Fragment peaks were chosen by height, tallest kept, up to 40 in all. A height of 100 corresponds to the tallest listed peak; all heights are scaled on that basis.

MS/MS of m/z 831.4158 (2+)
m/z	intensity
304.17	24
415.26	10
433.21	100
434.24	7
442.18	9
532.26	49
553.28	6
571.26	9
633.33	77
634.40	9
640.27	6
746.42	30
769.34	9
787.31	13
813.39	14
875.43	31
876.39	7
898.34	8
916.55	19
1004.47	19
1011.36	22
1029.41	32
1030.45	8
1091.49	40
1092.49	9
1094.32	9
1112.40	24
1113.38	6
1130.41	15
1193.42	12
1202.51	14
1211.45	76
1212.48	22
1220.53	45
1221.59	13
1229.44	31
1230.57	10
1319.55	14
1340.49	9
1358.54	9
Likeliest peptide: VTAAVESEELTVEER
Match confidence: 99%
Close rivals: n/a
Mods: none | Formula: C69H116N18O29 | Monoisotopic mass: 1660.8156 Da | Precursor error: +0.9 ppm | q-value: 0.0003
Labelled peaks:
304.17	24	y2
415.26	10	y3-H2O
433.21	100	y3
434.24	7	y3 13C
442.18	9	b5
532.26	49	y4
553.28	6	b6-H2O
571.26	9	b6
633.33	77	y5
634.40	9	y5 13C
640.27	6	b7-H2O
746.42	30	y6
769.34	9	b8-H2O
787.31	13	b8
813.39	14	?
875.43	31	y7
876.39	7	y7 13C
898.34	8	b9-H2O
916.55	19	b9
1004.47	19	y8
1011.36	22	?
1029.41	32	b10
1030.45	8	b10 13C
1091.49	40	y9
1092.49	9	y9 13C
1094.32	9	?
1112.40	24	?
1113.38	6	?
1130.41	15	b11
1193.42	12	?
1202.51	14	y10-H2O
1211.45	76	?
1212.48	22	?
1220.53	45	y10
1221.59	13	y10 13C
1229.44	31	b12
1230.57	10	b12 13C
1319.55	14	y11
1340.49	9	?
1358.54	9	b13

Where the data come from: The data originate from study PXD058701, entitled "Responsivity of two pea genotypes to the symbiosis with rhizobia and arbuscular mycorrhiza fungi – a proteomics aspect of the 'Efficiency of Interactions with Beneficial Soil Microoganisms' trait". Sample organism: Lathyrus oleraceus. Roots ground frozen, phenol extraction with methanol/ammonium acetate precipitation, TCEP/iodoacetamide, trypsin digestion, C18 stage-tip cleanup; label-free nanoLC (PepMap C18) DDA on LTQ-Orbitrap XL. Sample details: strain: k-3358 (low responsive); material: root; treatment: non-inoculated control; time: 4 weeks growth; medium: non-sterile soil. Proteolysis: trypsin. These are CID spectra. Fragment tolerance: 0.5 m/z.